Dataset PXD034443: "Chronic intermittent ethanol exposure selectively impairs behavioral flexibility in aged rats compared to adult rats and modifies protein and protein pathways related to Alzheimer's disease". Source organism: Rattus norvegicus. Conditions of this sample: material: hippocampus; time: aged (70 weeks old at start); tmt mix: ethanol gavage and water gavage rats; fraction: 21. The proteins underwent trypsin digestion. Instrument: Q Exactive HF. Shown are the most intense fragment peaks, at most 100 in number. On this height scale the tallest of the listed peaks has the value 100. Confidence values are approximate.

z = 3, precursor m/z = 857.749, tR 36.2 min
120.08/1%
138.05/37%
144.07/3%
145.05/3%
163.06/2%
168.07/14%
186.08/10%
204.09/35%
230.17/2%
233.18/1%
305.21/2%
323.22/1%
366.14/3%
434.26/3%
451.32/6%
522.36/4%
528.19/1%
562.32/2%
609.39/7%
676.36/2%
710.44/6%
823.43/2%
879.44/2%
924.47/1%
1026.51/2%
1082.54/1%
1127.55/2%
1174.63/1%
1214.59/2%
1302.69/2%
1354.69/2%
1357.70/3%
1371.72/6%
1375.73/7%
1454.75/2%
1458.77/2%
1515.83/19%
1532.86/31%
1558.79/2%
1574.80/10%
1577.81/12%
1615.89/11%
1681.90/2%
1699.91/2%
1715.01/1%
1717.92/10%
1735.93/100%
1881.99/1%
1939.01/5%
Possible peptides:
#1 (+304.21)-EQN(+1038.38)FTSAK(+304.21) (high, 90%)
Modifications: a TMTpro tag on the N-terminus, an N-glycan of composition HexNAc2Hex3Fuc1 on N3 and a TMTpro tag on K8
Formula: C95[13C]14H177N15[15N]4O50
Theoretical neutral mass: 2570.2243 Da
Backbone bonds with an ion: 7 of 7
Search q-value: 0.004
Protein: Leukocyte surface antigen CD47 (Cd47, P97829)
Residues: 78-85
Organism: Rattus norvegicus
Neutral mass: 2570.225 Da
Annotated peaks: immonium F = 120.08; HexNAc fragment = 138.05; HexNAc fragment = 144.07; HexNAc-2H2O = 168.07; HexNAc-H2O = 186.08; HexNAc = 204.09; intact tag = 305.21; HexHexNAc = 366.14; b1 = 434.26; y1 = 451.32; y2 = 522.36; Hex2HexNAc = 528.19; b2 = 562.32; y3 = 609.39; b3 = 676.36; y4 = 710.44; b4 = 823.43; b5 = 924.47; b7 = 1082.54; Y0 = 1532.86; Y1 = 1735.93; Y1+Fuc = 1881.99; Y2 = 1939.01